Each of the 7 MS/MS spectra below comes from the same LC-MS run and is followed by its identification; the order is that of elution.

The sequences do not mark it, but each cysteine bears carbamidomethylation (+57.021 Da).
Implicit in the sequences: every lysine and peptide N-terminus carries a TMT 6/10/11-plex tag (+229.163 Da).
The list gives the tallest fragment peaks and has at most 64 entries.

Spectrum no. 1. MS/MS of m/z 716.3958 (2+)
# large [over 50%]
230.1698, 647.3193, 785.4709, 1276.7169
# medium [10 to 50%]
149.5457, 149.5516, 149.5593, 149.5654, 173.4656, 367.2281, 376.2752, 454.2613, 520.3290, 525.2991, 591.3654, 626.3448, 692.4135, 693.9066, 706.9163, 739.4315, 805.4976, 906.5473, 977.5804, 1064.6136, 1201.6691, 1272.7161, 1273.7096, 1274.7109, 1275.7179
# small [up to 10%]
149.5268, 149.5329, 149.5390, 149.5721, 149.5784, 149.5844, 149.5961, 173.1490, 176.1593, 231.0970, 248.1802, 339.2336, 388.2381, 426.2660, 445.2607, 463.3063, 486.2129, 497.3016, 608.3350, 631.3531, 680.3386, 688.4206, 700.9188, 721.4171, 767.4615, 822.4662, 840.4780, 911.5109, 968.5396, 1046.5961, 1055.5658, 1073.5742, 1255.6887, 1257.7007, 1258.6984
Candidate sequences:
- SAGSDPPGSAK (confident, 98%)
Molecular formula: C55[13C]8H104N14[15N]2O21; Calculated monoisotopic mass: 1430.7771 Da; Intensity explained: 30%; Bonds covered: 6 of 10; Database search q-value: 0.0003
Peak annotations:
intact tag: 230.1698
y_1: 376.2752
b_2: 388.2381
b_3: 445.2607
y_4: 591.3654
b_5: 647.3193
y_5: 688.4206
y_6-18: 767.4615
y_6: 785.4709
Likely interfering peptide: HSATLTAGSK, charge 2, m/z 715.92; its peaks: b_2 454.2613, y_2 463.3063, y_3 520.3290, b_3 525.2991, b_4 626.3448, y_5 692.4135, b_5 739.4315, y_6 805.4976, b_6 840.4780, y_7 906.5473, b_7 911.5109, b_8 968.5396, y_8 977.5804, b_9 1055.5658, y_9 1064.6136

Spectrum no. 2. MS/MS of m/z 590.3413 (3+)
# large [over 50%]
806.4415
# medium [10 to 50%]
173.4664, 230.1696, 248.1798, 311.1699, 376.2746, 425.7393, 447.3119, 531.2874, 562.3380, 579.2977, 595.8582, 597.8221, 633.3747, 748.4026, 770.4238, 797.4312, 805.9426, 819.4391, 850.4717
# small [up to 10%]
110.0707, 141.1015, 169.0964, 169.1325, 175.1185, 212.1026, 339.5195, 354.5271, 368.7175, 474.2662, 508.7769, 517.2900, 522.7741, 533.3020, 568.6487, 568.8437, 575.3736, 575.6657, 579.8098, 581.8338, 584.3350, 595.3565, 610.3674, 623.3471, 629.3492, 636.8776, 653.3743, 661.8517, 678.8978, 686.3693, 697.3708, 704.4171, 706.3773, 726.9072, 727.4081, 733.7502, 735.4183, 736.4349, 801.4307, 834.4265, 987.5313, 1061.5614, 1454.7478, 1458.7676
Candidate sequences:
- SFDKEEQAK (confident, 99%)
Molecular formula: C70[13C]12H132N15[15N]3O24; Calculated monoisotopic mass: 1767.9975 Da; Intensity explained: 26%; Bonds covered: 7 of 8; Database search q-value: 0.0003
Peak annotations:
intact tag: 230.1696
y_1: 376.2746
y_2: 447.3119
b_5^2: 533.3020
y_3: 575.3736
b_3: 579.2977
parent-18^3: 584.3350
y_6^2: 595.8582
b_6^2: 597.8221
y_7^2: 653.3743
b_7^2: 661.8517
b_8^2: 697.3708
y_4: 704.4171
y_8^2: 726.9072
y_8^2 iso1: 727.4081

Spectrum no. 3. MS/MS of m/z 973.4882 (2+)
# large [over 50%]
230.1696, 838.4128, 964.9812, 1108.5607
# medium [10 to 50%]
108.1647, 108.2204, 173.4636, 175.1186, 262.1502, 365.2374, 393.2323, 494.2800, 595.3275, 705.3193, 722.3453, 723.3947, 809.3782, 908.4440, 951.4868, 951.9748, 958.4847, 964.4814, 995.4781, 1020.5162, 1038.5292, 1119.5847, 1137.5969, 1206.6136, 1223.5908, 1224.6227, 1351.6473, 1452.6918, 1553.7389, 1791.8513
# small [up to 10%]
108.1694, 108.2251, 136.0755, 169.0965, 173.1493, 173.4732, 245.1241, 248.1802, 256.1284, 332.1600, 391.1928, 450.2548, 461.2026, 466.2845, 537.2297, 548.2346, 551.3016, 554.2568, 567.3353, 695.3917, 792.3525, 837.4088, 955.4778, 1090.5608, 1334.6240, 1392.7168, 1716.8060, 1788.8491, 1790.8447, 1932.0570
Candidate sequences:
- YTTQDLSVSPAYESR (confident, 99%)
Molecular formula: C82[13C]4H133N20[15N]O30; Calculated monoisotopic mass: 1944.9632 Da; Intensity explained: 79%; Bonds covered: 13 of 14; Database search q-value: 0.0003
Peak annotations:
imm Y: 136.0755
PA internal: 169.0965
y_1: 175.1186
intact tag: 230.1696
y_2-17: 245.1241
SPA internal: 256.1284
y_2: 262.1502
PAY internal: 332.1600
a_1: 365.2374
y_3: 391.1928
b_1: 393.2323
PAYE internal: 461.2026
a_2: 466.2845
b_2: 494.2800
y_4-17: 537.2297
PAYES internal: 548.2346
y_4: 554.2568
a_3: 567.3353
b_3: 595.3275
y_6-17: 705.3193
y_6: 722.3453
y_7-17: 792.3525
y_7: 809.3782
b_5: 838.4128
y_8: 908.4440
parent-18^2: 964.4814
parent-17^2: 964.9812
y_9: 995.4781
b_7-18: 1020.5162
b_7: 1038.5292
y_10: 1108.5607
b_8-18: 1119.5847
b_8: 1137.5969
b_9-18: 1206.6136
y_11: 1223.5908
b_9: 1224.6227
y_12-17: 1334.6240
y_12: 1351.6473
b_11: 1392.7168
y_13: 1452.6918
y_14: 1553.7389

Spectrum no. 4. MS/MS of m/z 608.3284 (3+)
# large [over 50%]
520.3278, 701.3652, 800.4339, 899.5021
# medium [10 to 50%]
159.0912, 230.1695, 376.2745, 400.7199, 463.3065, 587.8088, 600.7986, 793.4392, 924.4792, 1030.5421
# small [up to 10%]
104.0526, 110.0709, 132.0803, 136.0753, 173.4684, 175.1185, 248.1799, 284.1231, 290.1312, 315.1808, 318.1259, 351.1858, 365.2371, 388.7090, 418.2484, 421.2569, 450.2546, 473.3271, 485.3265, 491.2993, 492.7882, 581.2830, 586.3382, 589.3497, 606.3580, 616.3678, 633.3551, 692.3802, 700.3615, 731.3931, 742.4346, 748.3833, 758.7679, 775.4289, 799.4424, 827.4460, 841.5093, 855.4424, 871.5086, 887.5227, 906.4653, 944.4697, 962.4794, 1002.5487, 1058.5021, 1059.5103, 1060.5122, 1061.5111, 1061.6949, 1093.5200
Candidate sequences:
- TSPADVVMWSGSK (confident, 99%)
Molecular formula: C75[13C]8H133N17[15N]2O24S; Calculated monoisotopic mass: 1821.9701 Da; Intensity explained: 71%; Bonds covered: 9 of 12; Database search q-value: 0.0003
Peak annotations:
imm M: 104.0526
imm W: 159.0912
intact tag: 230.1695
PAD internal: 284.1231
MW-28 internal: 290.1312
MW internal: 318.1259
y_1: 376.2745
y_5-17^2: 388.7090
b_2: 418.2484
y_2: 463.3065
y_3: 520.3278
b_4: 586.3382
y_4-18: 589.3497
b_5: 701.3652
y_5-18: 775.4289
y_5: 793.4392
b_6: 800.4339
a_7: 871.5086
b_7: 899.5021
y_6-18: 906.4653
y_6: 924.4792
a_8: 1002.5487
b_8: 1030.5421

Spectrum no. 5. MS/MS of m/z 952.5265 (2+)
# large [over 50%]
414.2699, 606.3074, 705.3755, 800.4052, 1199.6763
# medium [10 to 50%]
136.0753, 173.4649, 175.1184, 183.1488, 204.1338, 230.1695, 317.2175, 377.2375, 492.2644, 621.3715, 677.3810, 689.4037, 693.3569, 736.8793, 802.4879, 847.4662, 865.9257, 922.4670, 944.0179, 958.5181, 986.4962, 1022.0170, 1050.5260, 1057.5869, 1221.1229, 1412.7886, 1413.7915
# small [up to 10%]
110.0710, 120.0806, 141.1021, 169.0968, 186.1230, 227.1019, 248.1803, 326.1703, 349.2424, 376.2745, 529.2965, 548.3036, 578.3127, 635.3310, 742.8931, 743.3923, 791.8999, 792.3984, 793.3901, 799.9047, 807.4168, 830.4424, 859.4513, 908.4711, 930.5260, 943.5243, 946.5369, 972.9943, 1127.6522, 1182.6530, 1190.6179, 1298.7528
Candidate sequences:
- FDNVPGVVPELSFVR (confident, 99%)
Molecular formula: C86[13C]4H139N20[15N]O24; Calculated monoisotopic mass: 1903.0406 Da; Intensity explained: 49%; Bonds covered: 9 of 14; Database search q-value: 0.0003
Peak annotations:
imm F: 120.0806
y_1: 175.1184
intact tag: 230.1695
VPE internal: 326.1703
a_1: 349.2424
b_1: 377.2375
b_2: 492.2644
a_3: 578.3127
b_3: 606.3074
y_5: 621.3715
a_4: 677.3810
b_4: 705.3755
y_7-17: 830.4424
y_7: 847.4662
b_6: 859.4513
a_7: 930.5260
parent-18^2: 943.5243
parent-17^2: 944.0179
y_8: 946.5369
b_7: 958.5181
b_8: 1057.5869
y_11-17: 1182.6530
y_11: 1199.6763
y_12: 1298.7528
y_13: 1412.7886
y_13 iso1: 1413.7915

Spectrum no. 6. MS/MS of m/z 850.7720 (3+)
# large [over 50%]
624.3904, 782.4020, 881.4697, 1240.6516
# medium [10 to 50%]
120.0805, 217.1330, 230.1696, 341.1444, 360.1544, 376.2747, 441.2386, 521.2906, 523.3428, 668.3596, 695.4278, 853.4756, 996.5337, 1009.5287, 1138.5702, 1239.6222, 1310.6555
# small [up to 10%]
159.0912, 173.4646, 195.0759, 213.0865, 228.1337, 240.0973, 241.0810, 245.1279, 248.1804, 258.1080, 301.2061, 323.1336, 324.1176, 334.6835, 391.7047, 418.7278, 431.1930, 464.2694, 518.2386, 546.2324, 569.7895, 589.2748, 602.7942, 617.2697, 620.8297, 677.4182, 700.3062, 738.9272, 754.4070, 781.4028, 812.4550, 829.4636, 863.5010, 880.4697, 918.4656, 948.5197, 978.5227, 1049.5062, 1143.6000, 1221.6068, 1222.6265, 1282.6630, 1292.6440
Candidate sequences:
- AYGFNVQETAPFDWATFK (confident, 99%)
Molecular formula: C116[13C]8H174N24[15N]2O32; Calculated monoisotopic mass: 2549.2997 Da; Intensity explained: 83%; Bonds covered: 16 of 17; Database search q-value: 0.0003
Peak annotations:
imm F: 120.0805
imm W: 159.0912
PF-28 internal: 217.1330
VQ internal: 228.1337
intact tag: 230.1696
QE-18 internal: 240.0973
PF internal: 245.1279
QE internal: 258.1080
b_1: 301.2061
PFD internal: 360.1544
y_1: 376.2747
APFD internal: 431.1930
b_2: 464.2694
b_3: 521.2906
y_2: 523.3428
PFDW internal: 546.2324
PFDWA internal: 617.2697
y_8^2: 620.8297
y_3: 624.3904
b_4: 668.3596
y_4-18: 677.4182
y_4: 695.4278
a_5: 754.4070
b_5: 782.4020
a_6: 853.4756
y_5-18: 863.5010
b_6: 881.4697
y_6-18: 978.5227
y_6: 996.5337
b_7: 1009.5287
b_8: 1138.5702
y_7: 1143.6000
b_9-18: 1221.6068
b_9: 1239.6222
y_8: 1240.6516
a_10: 1282.6630
b_10-18: 1292.6440
b_10: 1310.6555

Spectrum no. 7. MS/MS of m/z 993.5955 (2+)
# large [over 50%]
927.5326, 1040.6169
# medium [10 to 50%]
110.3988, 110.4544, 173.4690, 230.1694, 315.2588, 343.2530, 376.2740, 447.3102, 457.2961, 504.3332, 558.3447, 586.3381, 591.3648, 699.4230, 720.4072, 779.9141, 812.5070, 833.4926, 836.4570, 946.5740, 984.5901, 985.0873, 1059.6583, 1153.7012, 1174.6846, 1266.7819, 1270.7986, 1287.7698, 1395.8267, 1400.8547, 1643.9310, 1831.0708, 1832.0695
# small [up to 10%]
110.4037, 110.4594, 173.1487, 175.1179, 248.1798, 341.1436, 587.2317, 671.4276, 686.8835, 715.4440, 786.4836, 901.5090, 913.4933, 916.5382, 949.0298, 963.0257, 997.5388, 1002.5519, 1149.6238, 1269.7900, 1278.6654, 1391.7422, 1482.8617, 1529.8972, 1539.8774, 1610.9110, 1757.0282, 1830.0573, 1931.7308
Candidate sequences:
- LNELIDIIIESGAK (confident, 99%)
Molecular formula: C84[13C]8H158N18[15N]2O27; Calculated monoisotopic mass: 1985.1814 Da; Intensity explained: 77%; Bonds covered: 13 of 13; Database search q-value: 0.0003
Peak annotations:
intact tag: 230.1694
a_1: 315.2588
b_1: 343.2530
y_1: 376.2740
y_2: 447.3102
b_2: 457.2961
y_3: 504.3332
a_3: 558.3447
b_3: 586.3381
y_4: 591.3648
a_4: 671.4276
b_4: 699.4230
y_5: 720.4072
b_5: 812.5070
y_6: 833.4926
b_6: 927.5326
y_7: 946.5740
parent-18^2: 984.5901
parent-17^2: 985.0873
b_7: 1040.6169
y_8: 1059.6583
b_8: 1153.7012
y_9: 1174.6846
b_9: 1266.7819
y_10: 1287.7698
b_10: 1395.8267
y_11: 1400.8547
b_11: 1482.8617
y_12: 1529.8972
b_12: 1539.8774
b_13: 1610.9110
y_13: 1643.9310
Likely interfering peptide: DKEYHLQGELPGVSPENVEIEFTDAQTIVVR, charge 4, m/z 993.52; its peaks: y_1 175.1179, y_6 715.4440, y_7 786.4836, y_8 901.5090, y_9 1002.5519, y_10 1149.6238, y_11 1278.6654, y_12 1391.7422

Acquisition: The sample derives from Thermochaetoides thermophila. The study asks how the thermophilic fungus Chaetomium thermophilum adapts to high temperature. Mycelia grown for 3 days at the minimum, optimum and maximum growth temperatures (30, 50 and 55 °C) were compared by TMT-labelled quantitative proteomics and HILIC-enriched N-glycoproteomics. Sample conditions: strain: CGMCC 3.17990; material: mycelium; medium: CCM medium; time: 3 days growth; temperature: 30, 50 and 55 °C mixed in one TMT set; fraction: 13. Proteolysis was carried out with trypsin. Run on Q Exactive Plus, fragmented with HCD.